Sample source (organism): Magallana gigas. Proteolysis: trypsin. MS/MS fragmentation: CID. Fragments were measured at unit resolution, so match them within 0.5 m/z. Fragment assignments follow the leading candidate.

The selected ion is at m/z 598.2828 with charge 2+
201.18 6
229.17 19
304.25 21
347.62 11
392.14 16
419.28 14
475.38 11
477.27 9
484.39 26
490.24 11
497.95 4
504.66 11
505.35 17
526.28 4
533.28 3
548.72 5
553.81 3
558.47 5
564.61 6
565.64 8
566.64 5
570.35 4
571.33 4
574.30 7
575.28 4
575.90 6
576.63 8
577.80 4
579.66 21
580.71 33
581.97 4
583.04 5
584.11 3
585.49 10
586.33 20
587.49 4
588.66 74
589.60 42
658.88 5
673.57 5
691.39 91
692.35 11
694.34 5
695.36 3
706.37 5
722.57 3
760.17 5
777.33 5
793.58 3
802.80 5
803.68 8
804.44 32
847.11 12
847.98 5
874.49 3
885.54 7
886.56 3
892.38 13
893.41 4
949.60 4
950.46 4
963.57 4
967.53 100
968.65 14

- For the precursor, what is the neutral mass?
  It is 1194.551 Da, since (m/z − 1.00728) × 2 gives that value.

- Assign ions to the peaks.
  304.25 -> y2, 419.28 -> y3, 490.24 -> y4, 691.39 -> y6, 804.44 -> y7, 967.53 -> y8, 484.39 -> y8²⁺, 229.17 -> b2, 392.14 -> b3, 505.35 -> b4, 706.37 -> b6, 892.38 -> b8, 586.33 -> y5-H2O, 949.60 -> y8-H2O, 950.46 -> y8-NH3, 475.38 -> y8-H2O²⁺, 574.30 -> b5-H2O, 874.49 -> b8-H2O, 201.18 -> a2, 477.27 -> a4, 587.49 -> y5-H2O M+1, 692.35 -> y6 M+1, 893.41 -> b8 M+1, 968.65 -> y8 M+1

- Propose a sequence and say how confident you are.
  VEYLSNADER
Match probability: 99%

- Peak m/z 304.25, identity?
  The peak at m/z 304.25 is assigned to y2, which represents the last 2 residues (ER), charge 1+.

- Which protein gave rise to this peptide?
  Dynein heavy chain, cytoplasmic (CGI_10004652, K1QHK9), residues 3825 to 3834 (not unique: other genes encoding it, 2).

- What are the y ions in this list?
  y2, y3, y4, y6, y7 and y8.

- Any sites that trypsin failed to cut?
  No missed sites.